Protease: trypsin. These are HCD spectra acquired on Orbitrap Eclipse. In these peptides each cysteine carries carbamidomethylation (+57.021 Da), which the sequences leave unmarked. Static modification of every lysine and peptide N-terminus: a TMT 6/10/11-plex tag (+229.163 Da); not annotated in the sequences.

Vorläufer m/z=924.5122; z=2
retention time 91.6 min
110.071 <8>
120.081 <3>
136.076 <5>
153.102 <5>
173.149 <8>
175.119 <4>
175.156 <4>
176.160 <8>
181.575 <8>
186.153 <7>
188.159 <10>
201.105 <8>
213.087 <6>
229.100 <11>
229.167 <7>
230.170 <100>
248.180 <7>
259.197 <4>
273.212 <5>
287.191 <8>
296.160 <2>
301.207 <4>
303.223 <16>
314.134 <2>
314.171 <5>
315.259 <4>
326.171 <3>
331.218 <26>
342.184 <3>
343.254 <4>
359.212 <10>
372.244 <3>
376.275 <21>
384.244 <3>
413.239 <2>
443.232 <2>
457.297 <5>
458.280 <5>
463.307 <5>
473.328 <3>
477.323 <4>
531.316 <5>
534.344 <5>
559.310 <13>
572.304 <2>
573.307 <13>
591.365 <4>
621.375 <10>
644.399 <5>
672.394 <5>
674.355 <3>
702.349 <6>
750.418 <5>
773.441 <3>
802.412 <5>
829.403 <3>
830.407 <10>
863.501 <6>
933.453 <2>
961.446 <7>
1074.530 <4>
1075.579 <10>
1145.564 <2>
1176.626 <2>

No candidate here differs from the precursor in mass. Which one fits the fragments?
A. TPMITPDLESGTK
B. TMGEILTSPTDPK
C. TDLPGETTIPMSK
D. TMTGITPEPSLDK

Option A, TPMITPDLESGTK.

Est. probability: 0.99
Matched peaks:
230.170,whole tag
303.223,a1
314.134,internal-TPD
326.171,internal-PDL
331.218,b1
342.184,internal-PMI
376.275,y1
443.232,internal-PMIT
477.323,y2
531.316,a3
534.344,y3
559.310,b3
621.375,y4
644.399,a4
672.394,b4
750.418,y5
773.441,b5
863.501,y6
1075.579,y8
1176.626,y9